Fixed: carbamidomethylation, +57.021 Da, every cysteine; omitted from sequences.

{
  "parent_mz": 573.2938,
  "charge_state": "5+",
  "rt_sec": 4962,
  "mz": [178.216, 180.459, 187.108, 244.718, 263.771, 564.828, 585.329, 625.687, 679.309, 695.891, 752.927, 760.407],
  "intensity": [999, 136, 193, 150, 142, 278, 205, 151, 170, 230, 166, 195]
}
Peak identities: 564.83 y8²⁺; 695.89 y10²⁺; 585.33 b5; 760.41 y11²⁺
Peptide call: KVEEVLEEEEEEYVVEK[GG]VLDRR (confidence 0.60)
Measured neutral mass: 2861.433 Da

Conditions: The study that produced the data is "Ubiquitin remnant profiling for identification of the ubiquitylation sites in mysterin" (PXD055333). Sample origin: Homo sapiens. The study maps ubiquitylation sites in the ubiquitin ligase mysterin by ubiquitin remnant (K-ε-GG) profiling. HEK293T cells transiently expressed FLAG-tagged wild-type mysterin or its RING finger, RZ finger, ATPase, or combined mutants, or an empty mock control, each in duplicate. Experimental condition: strain: HEK293T; material: cells; genotype: mysterin ATPase mutant (K2426A/K2775A) overexpression; extract: K-ε-GG ubiquitin remnant peptide enrichment. The peptides result from digestion with trypsin. Which instrument and fragmentation? Orbitrap Fusion Lumos and HCD.